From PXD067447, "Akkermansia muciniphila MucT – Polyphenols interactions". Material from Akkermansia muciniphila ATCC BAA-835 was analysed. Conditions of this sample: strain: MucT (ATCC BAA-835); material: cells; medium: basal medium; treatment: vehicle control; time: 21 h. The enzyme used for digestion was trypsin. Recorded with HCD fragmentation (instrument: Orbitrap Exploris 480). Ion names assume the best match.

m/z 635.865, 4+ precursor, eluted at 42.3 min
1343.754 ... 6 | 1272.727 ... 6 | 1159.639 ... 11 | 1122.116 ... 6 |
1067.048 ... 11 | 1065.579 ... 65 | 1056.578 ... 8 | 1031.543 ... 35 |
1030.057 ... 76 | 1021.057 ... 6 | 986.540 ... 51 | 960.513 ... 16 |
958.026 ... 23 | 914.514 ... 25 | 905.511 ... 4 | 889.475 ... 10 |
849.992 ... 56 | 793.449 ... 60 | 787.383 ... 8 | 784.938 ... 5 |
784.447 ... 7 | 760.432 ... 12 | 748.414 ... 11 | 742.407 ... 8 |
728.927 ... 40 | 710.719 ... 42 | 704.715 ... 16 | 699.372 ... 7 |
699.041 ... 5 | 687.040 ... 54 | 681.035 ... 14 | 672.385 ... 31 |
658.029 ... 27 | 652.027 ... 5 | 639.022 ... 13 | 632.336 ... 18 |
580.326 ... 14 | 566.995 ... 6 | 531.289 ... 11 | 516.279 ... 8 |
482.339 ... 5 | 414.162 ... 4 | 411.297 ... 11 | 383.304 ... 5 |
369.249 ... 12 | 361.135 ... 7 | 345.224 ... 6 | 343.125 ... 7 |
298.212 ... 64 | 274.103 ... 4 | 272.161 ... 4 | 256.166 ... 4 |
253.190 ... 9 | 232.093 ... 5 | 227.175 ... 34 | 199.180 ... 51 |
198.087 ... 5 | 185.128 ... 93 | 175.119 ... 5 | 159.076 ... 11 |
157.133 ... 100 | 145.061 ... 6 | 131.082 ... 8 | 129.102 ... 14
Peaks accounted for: 131.082: int AS-CO, 145.061: int SG, 157.133: a2, 159.076: int AS, 175.119: y1, 185.128: b2, 199.180: int II-CO, 227.175: int II, 232.093: int SGS, 272.161: int LAS, 274.103: int GSE, 298.212: b3, 345.224: y3, 361.135: int SGSE, 383.304: a4, 411.297: b4, 482.339: b5, 516.279: y10(2+), 531.289: y5, 566.995: y16(3+), 580.326: y11(2+), 632.336: y6, 639.022: y18(3+), 658.029: y19(3+), 672.385: y13(2+), 687.040: y20(3+), 710.719: y21(3+), 728.927: y14(2+), 748.414: y22(3+), 760.432: y7, 784.447: y15-H2O(2+), 784.938: y15-NH3(2+), 793.449: y15(2+), 849.992: y16(2+), 889.475: y8, 905.511: y17-H2O(2+), 914.514: y17(2+), 958.026: y18(2+), 960.513: y9, 986.540: y19(2+), 1021.057: y20-H2O(2+), 1030.057: y20(2+), 1031.543: y10, 1056.578: y21-H2O(2+), 1065.579: y21(2+), 1122.116: y22(2+), 1159.639: y11, 1272.727: y12, 1343.754: y13
Sequences that fit:
* AIILASGSELELALKAAEKTGEGIR - 0.99
PTMs: none; Elemental formula: C111H194N30O37; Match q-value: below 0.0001; Protein: Transketolase (Amuc_0530, B2UNZ8); Precursor neutral mass: 2539.431 Da